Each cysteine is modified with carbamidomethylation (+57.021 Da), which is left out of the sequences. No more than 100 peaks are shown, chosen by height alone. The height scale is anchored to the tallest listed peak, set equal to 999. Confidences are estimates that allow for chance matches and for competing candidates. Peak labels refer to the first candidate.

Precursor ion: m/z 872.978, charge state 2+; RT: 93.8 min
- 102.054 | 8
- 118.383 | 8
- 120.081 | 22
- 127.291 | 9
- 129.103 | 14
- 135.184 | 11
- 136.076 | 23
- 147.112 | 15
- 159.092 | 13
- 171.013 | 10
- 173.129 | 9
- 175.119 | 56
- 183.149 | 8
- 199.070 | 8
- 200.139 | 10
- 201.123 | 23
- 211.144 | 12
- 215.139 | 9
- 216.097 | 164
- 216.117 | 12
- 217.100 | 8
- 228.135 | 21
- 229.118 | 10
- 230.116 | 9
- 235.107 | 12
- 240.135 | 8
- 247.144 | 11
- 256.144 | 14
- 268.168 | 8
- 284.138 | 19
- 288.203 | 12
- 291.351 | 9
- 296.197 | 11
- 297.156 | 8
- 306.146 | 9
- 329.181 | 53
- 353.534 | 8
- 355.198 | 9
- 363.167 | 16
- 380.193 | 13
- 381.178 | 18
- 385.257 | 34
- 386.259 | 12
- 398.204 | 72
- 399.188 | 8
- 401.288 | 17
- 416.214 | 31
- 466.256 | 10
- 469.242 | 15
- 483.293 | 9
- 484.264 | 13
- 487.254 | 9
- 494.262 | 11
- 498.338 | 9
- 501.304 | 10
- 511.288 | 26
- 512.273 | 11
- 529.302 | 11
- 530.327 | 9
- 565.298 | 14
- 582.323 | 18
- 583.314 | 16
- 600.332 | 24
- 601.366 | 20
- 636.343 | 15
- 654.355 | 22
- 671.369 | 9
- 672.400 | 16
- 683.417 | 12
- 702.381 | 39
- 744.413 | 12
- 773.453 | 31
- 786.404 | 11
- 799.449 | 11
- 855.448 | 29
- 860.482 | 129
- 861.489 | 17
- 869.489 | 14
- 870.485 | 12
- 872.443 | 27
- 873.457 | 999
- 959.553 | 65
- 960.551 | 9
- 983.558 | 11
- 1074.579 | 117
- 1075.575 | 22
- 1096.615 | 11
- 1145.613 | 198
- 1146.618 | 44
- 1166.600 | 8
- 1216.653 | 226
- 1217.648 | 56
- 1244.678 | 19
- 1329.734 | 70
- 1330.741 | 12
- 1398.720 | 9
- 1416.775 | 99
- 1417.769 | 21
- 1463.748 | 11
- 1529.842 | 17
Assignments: 1216.653 y12; 1145.613 y11; 216.097 b2; 860.482 y8; 1074.579 y10; 1416.775 y14; 398.204 b4-H2O; 1329.734 y13; 959.553 y9; 1217.648 y12 iso1; 175.119 y1; 329.181 b3; 1146.618 y11 iso1; 416.214 b4; 773.453 y7; 511.288 b5-H2O; 600.332 b6; 201.123 int LS; 1075.575 y10 iso1; 1417.769 y14 iso1; 228.135 int NL; 601.366 y5; 582.323 b6-H2O; 1529.842 y15; 861.489 y8 iso1; 401.288 y3; 672.400 y6; 583.314 b6-NH3; 288.203 y2; 1330.741 y13 iso1; 786.404 b8; 512.273 b5-NH3; 529.302 b5; 501.304 a5; 200.139 int NL-CO; 960.551 y9 iso1; 530.327 y4; 671.369 b7; 173.129 int LS-CO; 399.188 b4-NH3; 217.100 b2 iso1; 199.070 b2-NH3; 102.054 imm. E
Possible sequences: {"TNLSLAADVSTAAELLR": 0.99}
Mods: none
Intensity explained: 51%
Backbone bonds with an ion: 15 of 16
From protein: Uridine 5'-monophosphate synthase (AXG93_977s1020, A0A176WBH2)
Location: 245-261
Species: Marchantia polymorpha
Stretches of unproven order: T1-N2

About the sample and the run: Sample organism: Marchantia polymorpha. Sample conditions: run type: fraction series; material: thallus with rhizoids; pooled conditions: Tak-1, Tak-2, Mpfer-1, Mpmri-1; extract: strong cation exchange fractionation; fraction: SCX fraction 7. Protease: trypsin. Spectra were recorded on Q Exactive Plus using HCD fragmentation.